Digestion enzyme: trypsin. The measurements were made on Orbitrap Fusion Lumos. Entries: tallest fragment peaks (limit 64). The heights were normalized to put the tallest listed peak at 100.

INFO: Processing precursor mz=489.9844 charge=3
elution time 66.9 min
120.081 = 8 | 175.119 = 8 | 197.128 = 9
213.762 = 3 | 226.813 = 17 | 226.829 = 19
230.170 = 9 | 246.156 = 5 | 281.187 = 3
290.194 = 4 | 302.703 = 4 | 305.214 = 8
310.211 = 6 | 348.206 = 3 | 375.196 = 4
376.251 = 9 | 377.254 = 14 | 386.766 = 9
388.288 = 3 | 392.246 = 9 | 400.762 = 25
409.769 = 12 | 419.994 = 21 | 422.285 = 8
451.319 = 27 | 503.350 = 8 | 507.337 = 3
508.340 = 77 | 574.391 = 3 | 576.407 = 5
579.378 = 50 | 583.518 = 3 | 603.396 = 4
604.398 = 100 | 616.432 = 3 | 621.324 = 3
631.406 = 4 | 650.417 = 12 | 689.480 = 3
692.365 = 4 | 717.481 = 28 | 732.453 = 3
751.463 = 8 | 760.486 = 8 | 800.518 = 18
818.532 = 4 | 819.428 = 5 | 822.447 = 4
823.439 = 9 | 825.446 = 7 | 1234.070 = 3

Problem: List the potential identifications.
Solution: [TMTpro]-SVLLTAAGK[TMTpro]
Confidence: secure, 99%
Could also be: -

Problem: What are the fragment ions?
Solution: 290.194 = y3^2+, 305.214 = tag ion, 392.246 = b1, 451.319 = y1, 508.340 = y2, 576.407 = a3, 579.378 = y3, 604.398 = b3, 650.417 = y4, 717.481 = b4, 751.463 = y5, 800.518 = b5-H2O, 818.532 = b5

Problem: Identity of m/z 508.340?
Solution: m/z 508.340 is due to y2, that is, the last 2 residues (GK), charge 1+.

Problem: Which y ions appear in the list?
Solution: y1, y2, y3, y4 and y5.